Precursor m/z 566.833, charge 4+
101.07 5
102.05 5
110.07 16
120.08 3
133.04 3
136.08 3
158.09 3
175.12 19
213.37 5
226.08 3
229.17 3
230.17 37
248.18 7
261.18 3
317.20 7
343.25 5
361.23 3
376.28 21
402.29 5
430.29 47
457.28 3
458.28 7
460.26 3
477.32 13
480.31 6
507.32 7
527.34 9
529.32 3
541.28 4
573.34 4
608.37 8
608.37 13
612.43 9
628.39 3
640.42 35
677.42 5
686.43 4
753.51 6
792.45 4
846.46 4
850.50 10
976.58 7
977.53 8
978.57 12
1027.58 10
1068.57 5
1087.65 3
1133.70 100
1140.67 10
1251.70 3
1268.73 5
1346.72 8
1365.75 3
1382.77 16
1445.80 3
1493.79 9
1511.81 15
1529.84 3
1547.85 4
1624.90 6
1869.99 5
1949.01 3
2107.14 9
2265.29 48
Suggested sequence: [TMT6plex]-SLPLLENQIK[TMT6plex]ETHQR, 99%
Modified residues: a TMT 6/10/11-plex tag on the N-terminus and a TMT 6/10/11-plex tag on K10
Molecular formula: C94[13C]8H172N26[15N]2O29
Intensity explained: 43%
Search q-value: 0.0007
Protein: Interferon-induced GTP-binding protein Mx1 (MX1, P20591)
Position in protein: 338-352
Protein's organism: Homo sapiens
Order not shown by the fragments: K10-E11, T12-Q14
Fragment annotation: Q immonium = 101.07; E immonium = 102.05; H immonium = 110.07; y1-NH3 = 158.09; y1 = 175.12; whole tag = 230.17; b1 = 317.20; a2 = 402.29; b2 = 430.29; b3 = 527.34; y4 = 541.28; a4 = 612.43; b4 = 640.42; b5 = 753.51; y6 = 1027.58; y7 = 1140.67; y8-NH3 = 1251.70; y8 = 1268.73; y9-NH3 = 1365.75; y9 = 1382.77; y10-H2O = 1493.79; y10 = 1511.81; y11 = 1624.90

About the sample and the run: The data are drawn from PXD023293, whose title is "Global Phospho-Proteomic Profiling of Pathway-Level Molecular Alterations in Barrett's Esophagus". Species of origin: Homo sapiens. The sample: material: esophageal biopsy; multiplexed: Barrett's esophagus, paired adjacent normal and non-Barrett's control biopsies. Digestion protease: trypsin. Analysis was carried out on Q Exactive HF-X. The peak lists were processed by MaxQuant, which moves fragments of known charge to their 1+ m/z.